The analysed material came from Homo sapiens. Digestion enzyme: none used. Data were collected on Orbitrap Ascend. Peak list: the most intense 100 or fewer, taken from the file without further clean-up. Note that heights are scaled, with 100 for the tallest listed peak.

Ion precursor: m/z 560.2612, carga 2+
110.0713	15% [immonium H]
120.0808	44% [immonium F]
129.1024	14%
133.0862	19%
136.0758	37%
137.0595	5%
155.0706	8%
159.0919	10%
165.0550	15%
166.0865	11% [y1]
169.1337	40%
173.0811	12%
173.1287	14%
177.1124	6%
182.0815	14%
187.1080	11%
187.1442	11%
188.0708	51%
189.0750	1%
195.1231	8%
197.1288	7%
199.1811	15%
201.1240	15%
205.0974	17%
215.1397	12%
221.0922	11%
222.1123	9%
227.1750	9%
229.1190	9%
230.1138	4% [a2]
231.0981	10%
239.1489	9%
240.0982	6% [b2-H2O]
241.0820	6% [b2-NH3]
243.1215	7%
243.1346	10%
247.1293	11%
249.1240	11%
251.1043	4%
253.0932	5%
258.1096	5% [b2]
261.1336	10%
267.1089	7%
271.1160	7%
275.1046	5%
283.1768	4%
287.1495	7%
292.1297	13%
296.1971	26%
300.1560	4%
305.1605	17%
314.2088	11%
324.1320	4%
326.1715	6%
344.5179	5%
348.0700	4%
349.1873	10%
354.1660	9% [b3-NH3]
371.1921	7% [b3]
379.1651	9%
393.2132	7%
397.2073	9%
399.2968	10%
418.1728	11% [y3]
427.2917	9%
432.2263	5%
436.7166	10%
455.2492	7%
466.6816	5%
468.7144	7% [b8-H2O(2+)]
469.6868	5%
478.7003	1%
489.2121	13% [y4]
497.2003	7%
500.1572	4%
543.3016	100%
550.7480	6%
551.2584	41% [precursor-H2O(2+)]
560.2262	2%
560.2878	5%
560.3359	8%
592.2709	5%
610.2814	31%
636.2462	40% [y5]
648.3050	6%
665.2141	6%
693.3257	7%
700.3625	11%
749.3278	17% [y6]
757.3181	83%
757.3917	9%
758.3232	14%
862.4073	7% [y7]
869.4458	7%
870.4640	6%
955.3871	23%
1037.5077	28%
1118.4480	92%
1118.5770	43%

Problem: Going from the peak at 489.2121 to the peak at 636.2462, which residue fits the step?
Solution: The two peaks differ by 147.0341; this matches methionine (M) with oxidation, residue mass 147.0354.

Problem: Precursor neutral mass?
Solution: Computed: 1118.508 Da. Method: (m/z − 1.00728) × 2.

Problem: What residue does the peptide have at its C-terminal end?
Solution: Phenylalanine, i.e. F.

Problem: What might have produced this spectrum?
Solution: QELLM(ox)AHDF
Probability: 99%

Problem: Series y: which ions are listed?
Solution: y1, y3, y4, y5, y6 and y7.

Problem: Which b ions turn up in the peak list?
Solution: b2 and b3.